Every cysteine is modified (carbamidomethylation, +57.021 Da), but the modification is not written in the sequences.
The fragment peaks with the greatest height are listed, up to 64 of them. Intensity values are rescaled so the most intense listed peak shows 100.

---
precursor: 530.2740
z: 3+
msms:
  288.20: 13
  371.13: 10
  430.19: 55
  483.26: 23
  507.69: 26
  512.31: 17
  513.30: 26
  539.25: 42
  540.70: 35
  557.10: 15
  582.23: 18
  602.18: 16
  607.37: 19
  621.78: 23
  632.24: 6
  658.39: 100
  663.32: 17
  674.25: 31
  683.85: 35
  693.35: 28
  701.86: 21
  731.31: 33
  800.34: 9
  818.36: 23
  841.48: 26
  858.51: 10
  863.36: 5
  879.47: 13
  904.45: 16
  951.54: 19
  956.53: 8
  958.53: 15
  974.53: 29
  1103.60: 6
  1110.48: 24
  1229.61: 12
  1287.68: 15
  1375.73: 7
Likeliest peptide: SVDGKEDSIQELLR
Reliability: 0.90
Other possibilities: none
Theoretical neutral mass: 1587.8104 Da; Precursor mass error: -6.4 ppm; Backbone bonds with an ion: 6 of 13; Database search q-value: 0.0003; From protein: Inhibitor of carbonic anhydrase (Inhca, Q9DBD0); Residues: 274-287; Precursor neutral mass: 1587.800 Da
Explained peaks: 658.39 is y5; 430.19 is internal DGKE; 731.31 is b7; 693.35 is y12-NH3++; 841.48 is y7-NH3; 513.30 is y4-NH3; 818.36 is b8; 701.86 is y12++; 1287.68 is y11; 288.20 is y2; 858.51 is y7; 800.34 is b8-H2O

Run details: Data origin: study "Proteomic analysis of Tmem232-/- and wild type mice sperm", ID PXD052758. This one is from Mus musculus. Sample details: material: sperm from caudal epididymis; time: 8 weeks old; multiplexed genotypes: Tmem232 knockout and wild type. Enzymatic digestion was performed using trypsin. The instrument in this experiment was timsTOF Pro. Processing: isotope clusters collapsed and converted to charge 1; other peaks left as measured.